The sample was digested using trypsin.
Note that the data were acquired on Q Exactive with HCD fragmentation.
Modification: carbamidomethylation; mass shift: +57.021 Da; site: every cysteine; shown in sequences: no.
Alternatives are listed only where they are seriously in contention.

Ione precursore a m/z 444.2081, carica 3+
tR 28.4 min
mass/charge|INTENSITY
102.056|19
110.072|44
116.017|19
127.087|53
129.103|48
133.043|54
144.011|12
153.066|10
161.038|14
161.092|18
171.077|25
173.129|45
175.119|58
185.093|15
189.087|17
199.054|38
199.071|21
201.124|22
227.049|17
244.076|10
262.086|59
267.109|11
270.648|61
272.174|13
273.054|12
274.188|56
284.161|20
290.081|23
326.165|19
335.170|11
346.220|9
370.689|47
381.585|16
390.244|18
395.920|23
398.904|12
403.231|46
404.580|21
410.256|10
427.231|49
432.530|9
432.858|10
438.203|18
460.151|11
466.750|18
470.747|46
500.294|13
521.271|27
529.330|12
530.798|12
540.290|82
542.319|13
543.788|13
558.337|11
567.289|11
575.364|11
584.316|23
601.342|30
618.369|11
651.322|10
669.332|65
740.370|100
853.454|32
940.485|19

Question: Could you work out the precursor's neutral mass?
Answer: 1329.602 Da, found by subtracting 1.00728 from the m/z and multiplying the difference by 3.

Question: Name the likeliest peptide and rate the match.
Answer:
  CETSLAEHEVR (confidence 0.99)

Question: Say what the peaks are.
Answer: 740.370 y(6), 540.290 y(4), 669.332 y(5), 270.648 y(4)++, 262.086 a(2), 175.119 y(1), 274.188 y(2), 133.043 a(1), 427.231 y(7)++, 370.689 y(6)++, 403.231 y(3), 470.747 y(8)++, 173.129 SL-CO internal, 110.072 H immonium, 853.454 y(7), 521.271 y(9)++, 171.077 TS-H2O internal, 290.081 b(2), 201.124 SL internal, 102.056 E immonium, 940.485 y(8), 326.165 y(5)-H2O++, 161.092 TS-CO internal, 438.203 precursor-H2O+++, 189.087 TS internal, 335.170 y(5)++, 267.109 EH internal, 460.151 b(4)-H2O, 651.322 y(5)-H2O

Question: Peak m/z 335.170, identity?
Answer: m/z 335.170, ion y(5)++, the last 5 residues (EHEVR), charge 2+.